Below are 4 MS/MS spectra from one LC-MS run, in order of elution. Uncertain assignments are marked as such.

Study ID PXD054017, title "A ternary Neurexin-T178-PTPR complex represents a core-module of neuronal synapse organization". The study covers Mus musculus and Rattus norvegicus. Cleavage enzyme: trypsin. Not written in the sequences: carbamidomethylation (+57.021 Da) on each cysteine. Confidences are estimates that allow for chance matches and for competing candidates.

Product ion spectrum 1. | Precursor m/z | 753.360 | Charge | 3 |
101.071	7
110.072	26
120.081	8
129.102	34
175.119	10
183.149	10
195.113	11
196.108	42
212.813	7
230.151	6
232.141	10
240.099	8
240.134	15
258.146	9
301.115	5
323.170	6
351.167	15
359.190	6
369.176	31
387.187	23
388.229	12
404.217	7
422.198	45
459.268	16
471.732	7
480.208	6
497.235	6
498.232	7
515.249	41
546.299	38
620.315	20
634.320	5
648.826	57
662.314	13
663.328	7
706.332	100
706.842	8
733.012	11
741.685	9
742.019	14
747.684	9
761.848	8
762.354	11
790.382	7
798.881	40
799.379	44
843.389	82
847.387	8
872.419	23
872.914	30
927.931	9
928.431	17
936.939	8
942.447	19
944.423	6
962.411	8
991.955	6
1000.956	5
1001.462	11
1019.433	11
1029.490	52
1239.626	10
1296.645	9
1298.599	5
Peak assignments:
m/z 175.119: y1
m/z 232.141: y2
m/z 388.229: y4
m/z 459.268: y5
m/z 546.299: y6
m/z 706.332: y7
m/z 843.389: y8
m/z 422.198: y8²⁺
m/z 942.447: y9
m/z 471.732: y9²⁺
m/z 1029.490: y10
m/z 1239.626: y12
m/z 620.315: y12²⁺
m/z 1296.645: y13
m/z 648.826: y13²⁺
m/z 798.881: y16²⁺
m/z 872.419: y17²⁺
m/z 1000.956: y19²⁺
m/z 258.146: b2
m/z 387.187: b3
m/z 515.249: b4
m/z 662.314: b5
m/z 847.387: b7
m/z 962.411: b8
m/z 1019.433: b9
m/z 761.848: y15-NH3²⁺
m/z 927.931: y18-NH3²⁺
m/z 991.955: y19-H2O²⁺
m/z 240.134: b2-H2O
m/z 369.176: b3-H2O
m/z 497.235: b4-H2O
m/z 351.167: b6-H2O²⁺
m/z 944.423: b8-H2O
m/z 1298.599: b12-H2O
m/z 230.151: a2
m/z 359.190: a3
m/z 634.320: a5
m/z 747.684: precursor-NH3³⁺
m/z 301.115: internal GQD
m/z 101.071: imm(Q)
m/z 110.072: imm(H)
m/z 120.081: imm(F)
m/z 762.354: y15-NH3²⁺ M+1
m/z 799.379: y16²⁺ M+1
m/z 872.914: y17²⁺ M+1
m/z 928.431: y18-NH3²⁺ M+1
m/z 1001.462: y19²⁺ M+1
Suggested sequence: [Formyl]-TKEQFGQDGPISVHCSAGVGR [highly likely]

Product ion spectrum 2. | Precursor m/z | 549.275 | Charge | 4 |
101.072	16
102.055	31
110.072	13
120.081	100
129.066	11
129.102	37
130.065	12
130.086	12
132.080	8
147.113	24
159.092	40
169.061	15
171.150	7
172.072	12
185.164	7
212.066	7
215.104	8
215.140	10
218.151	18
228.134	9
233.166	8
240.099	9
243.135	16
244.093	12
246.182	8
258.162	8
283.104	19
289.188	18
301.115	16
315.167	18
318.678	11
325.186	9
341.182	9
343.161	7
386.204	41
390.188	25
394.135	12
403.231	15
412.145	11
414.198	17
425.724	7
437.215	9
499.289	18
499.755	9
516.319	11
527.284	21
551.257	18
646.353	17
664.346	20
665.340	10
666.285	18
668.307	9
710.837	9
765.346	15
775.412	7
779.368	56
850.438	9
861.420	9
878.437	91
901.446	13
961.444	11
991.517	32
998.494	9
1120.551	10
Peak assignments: none
Suggested sequence: unknown

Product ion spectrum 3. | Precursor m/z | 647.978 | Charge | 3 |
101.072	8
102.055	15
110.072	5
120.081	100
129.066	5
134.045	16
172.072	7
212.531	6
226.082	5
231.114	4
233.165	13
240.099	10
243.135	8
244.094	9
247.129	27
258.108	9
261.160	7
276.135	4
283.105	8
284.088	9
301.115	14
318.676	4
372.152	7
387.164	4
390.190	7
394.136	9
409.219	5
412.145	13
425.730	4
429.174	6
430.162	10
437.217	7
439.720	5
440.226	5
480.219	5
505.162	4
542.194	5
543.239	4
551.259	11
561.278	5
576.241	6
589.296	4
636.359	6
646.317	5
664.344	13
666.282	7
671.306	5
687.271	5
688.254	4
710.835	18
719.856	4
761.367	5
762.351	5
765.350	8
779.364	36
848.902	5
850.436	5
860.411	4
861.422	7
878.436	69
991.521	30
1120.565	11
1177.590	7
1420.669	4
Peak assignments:
m/z 437.217: b4
m/z 551.259: b5
m/z 276.135: b5²⁺
m/z 664.344: b6
m/z 779.364: b7
m/z 390.190: b7²⁺
m/z 878.436: b8
m/z 439.720: b8²⁺
m/z 761.367: b7-H2O
m/z 762.351: b7-NH3
m/z 860.411: b8-H2O
m/z 861.422: b8-NH3
m/z 409.219: a4
m/z 226.082: internal EGG-H2O
m/z 233.165: internal FI-CO
m/z 240.099: internal EQ-H2O
m/z 244.094: internal EGG
m/z 258.108: internal EQ
m/z 261.160: internal FI
m/z 372.152: internal GGEQ
m/z 480.219: internal HNID
m/z 101.072: imm(Q)
m/z 102.055: imm(E)
m/z 110.072: imm(H)
m/z 120.081: imm(F)
Suggested sequence: LGEHNIDVVEGGEQFIDA [less likely]

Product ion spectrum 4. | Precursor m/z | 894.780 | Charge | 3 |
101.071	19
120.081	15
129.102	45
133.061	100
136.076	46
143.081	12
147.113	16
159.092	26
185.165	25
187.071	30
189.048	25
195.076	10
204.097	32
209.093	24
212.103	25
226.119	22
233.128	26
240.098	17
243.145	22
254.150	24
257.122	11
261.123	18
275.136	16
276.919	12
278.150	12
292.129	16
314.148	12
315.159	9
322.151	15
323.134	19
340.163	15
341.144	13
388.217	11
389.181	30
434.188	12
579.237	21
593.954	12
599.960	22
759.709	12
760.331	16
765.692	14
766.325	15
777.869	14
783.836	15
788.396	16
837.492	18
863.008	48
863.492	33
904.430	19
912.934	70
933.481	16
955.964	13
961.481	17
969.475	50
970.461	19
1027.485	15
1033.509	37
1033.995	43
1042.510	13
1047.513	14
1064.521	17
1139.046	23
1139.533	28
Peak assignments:
m/z 133.061: y1
m/z 204.097: y2
m/z 275.136: y3
m/z 388.217: y4
m/z 243.145: b2
m/z 912.934: b15²⁺
m/z 969.475: b16²⁺
m/z 1033.509: b17²⁺
m/z 187.071: y2-NH3
m/z 257.122: y3-H2O
m/z 226.119: b2-NH3
m/z 904.430: b15-NH3²⁺
m/z 1139.046: b19-H2O²⁺
m/z 1139.533: b19-NH3²⁺
m/z 254.150: internal PGV
m/z 101.071: imm(Q)
m/z 136.076: imm(Y)
m/z 159.092: imm(W)
Suggested sequence: NKPGVYTKVCN[Deamidated]YVNWIQQTIAAN [about even] / NKPGVYTKVCNYVN[Deamidated]WIQQTIAAN [less likely]